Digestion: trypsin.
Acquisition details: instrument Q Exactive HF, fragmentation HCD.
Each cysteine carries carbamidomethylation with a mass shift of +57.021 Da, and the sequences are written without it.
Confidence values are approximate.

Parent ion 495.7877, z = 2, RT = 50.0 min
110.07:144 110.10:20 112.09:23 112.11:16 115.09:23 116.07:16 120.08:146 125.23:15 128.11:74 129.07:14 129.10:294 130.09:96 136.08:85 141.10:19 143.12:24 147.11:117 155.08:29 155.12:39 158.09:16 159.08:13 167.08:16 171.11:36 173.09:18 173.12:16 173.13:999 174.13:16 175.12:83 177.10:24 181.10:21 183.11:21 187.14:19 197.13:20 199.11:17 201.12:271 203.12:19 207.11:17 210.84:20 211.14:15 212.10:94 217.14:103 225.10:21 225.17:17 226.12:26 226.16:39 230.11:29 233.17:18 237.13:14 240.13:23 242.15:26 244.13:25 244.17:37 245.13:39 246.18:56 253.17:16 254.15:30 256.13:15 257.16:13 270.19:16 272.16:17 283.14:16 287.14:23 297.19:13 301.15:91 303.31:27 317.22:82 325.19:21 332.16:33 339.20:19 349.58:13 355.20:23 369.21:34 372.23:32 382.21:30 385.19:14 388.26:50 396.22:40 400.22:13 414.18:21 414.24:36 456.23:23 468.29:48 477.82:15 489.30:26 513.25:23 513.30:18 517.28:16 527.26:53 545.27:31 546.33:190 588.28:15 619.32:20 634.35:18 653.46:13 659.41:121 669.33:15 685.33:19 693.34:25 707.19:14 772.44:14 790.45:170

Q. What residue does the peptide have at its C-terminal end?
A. K, lysine.

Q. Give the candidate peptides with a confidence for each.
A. TVMLGTAAVK
Estimated confidence: almost certain

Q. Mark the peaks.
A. 147.11 y1, 246.18 y2, 317.22 y3, 388.26 y4, 489.30 y5, 546.33 y6, 659.41 y7, 790.45 y8, 201.12 b2, 332.16 b3, 129.10 y1-18, 130.09 y1-17, 772.44 y8-18, 183.11 b2-18, 173.13 a2, 143.12 internal LG-28, 155.08 internal TA-18, 159.08 internal GT, 171.11 internal LG, 173.09 internal TA, 212.10 internal GTA-18, 217.14 internal ML-28, 226.12 internal TAA-18, 230.11 internal GTA, 242.15 internal AAV, 244.13 internal TAA, 245.13 internal ML, 254.15 internal LGT-18, 272.16 internal LGT, 301.15 internal GTAA